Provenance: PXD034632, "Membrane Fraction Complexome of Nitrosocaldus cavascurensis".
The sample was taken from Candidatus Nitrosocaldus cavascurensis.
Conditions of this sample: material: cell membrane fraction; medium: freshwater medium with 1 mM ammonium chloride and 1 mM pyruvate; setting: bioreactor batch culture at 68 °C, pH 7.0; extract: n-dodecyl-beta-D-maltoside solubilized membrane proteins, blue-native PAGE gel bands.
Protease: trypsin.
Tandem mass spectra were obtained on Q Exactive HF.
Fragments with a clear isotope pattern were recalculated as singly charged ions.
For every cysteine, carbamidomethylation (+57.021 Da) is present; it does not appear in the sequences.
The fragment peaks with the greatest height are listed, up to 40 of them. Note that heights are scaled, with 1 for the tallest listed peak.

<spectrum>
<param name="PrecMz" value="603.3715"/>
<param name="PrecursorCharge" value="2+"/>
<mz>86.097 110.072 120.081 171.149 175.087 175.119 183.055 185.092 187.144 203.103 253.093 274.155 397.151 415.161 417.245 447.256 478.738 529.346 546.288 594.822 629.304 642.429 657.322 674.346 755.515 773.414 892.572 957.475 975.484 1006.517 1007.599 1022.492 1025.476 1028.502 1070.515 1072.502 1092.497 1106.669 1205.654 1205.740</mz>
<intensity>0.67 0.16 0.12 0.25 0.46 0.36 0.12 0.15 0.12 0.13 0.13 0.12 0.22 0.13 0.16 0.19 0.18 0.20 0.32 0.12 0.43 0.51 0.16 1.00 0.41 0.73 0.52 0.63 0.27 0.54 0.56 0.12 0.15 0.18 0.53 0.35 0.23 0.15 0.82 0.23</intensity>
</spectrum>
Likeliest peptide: VVDHLIQLLR
Probability correct: 0.99
Modified residues: none
Molecular formula: C55H96N16O14
Error: -0.6 ppm
Explained intensity: 31%
Backbone bonds with an ion: 7 of 9
Protein match: Putative membrane alanyl aminopeptidase (NCAV_0019, A0A2K5ANP0)
Residues: 738-747
Protein's organism: Candidatus Nitrosocaldus
Peak assignments:
imm(L/I)	86.097
y8	1007.599
y7	892.572
y5	642.429
y6	755.515
y1	175.119
a2	171.149
parent	1205.740
y4	529.346
imm(H)	110.072
y9	1106.669